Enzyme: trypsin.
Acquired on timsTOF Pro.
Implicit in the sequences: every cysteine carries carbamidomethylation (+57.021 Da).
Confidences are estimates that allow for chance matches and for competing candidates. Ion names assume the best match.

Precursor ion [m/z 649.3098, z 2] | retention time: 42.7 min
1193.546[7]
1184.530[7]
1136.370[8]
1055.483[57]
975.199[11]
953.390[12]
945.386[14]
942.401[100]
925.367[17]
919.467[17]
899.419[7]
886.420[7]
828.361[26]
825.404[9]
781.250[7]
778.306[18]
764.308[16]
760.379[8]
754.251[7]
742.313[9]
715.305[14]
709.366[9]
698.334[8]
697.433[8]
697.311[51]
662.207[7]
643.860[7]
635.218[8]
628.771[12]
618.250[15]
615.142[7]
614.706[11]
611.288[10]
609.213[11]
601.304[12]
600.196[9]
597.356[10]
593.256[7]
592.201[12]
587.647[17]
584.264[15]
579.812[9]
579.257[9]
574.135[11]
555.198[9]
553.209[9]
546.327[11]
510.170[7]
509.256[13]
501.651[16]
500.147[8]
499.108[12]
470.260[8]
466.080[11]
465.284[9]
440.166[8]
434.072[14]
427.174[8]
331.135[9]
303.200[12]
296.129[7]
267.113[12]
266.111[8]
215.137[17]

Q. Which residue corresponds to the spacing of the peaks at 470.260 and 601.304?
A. A gap of 131.044 fits methionine (M), residue mass 131.040.

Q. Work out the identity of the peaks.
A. y6 697.311, y7 +M 828.361, y8 +N 942.401, y9 +I 1055.483, y10 +E 1184.530, b4 470.260, b5 +M 601.304, y5-NH3 593.256, y8-NH3 925.367, a2 215.137

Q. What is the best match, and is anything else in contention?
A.
#1 IEINMSGYNEK	99%

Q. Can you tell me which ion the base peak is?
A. The signal at m/z 942.401 corresponds to y8, namely the last 8 residues (NMSGYNEK), charge 1+.

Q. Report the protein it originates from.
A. Plastin-3 (A0A8K9V2I6, Oncorhynchus mykiss), residues 320 to 330 (other genes whose proteins hold it: 10).